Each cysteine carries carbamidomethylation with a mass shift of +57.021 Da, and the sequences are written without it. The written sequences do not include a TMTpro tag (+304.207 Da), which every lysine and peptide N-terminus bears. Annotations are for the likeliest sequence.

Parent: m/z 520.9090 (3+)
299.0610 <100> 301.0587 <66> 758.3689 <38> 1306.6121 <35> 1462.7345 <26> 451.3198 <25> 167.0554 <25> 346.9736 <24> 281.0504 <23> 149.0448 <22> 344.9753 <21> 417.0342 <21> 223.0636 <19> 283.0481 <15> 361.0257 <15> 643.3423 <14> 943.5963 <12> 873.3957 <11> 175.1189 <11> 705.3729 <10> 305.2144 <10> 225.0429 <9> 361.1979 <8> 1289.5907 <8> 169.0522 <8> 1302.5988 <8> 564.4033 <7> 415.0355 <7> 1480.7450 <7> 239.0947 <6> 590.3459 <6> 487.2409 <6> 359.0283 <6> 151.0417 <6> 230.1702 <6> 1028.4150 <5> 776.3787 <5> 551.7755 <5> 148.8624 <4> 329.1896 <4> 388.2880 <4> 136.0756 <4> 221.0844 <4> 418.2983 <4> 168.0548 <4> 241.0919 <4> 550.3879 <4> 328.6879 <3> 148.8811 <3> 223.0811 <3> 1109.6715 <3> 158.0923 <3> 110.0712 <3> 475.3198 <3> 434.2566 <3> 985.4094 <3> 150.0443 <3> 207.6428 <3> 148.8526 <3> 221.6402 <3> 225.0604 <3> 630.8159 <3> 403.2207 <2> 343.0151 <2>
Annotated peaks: 175.1189 y1 +R, 361.1979 y2 +W, 418.2983 b1 +I, 475.3198 b2 +G, 590.3459 b3 +D, 705.3729 b4 +D, 158.0923 y1-NH3, 487.2409 y4-H3PO4, 643.3423 y5-H3PO4, 758.3689 y6-H3PO4, 873.3957 y7-H3PO4, 551.7755 b8-H3PO4++, 305.2144 cleaved tag
Interpretation: IGDDDRGS(+79.97)WR (0.99)
Chemical formula: C56[13C]7H99N18[15N]2O24P
Matched intensity: 18%
Bond coverage: 6 of 9
Order taken from the database: D5-S8

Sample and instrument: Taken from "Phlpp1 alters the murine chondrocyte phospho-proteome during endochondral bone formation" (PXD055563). Source organism: Mus musculus. Experimental condition: material: chondrocytes; extract: phosphopeptide enriched (Fe-NTA); fraction: 10. Cleavage enzyme: trypsin. Recorded on Orbitrap Fusion Lumos.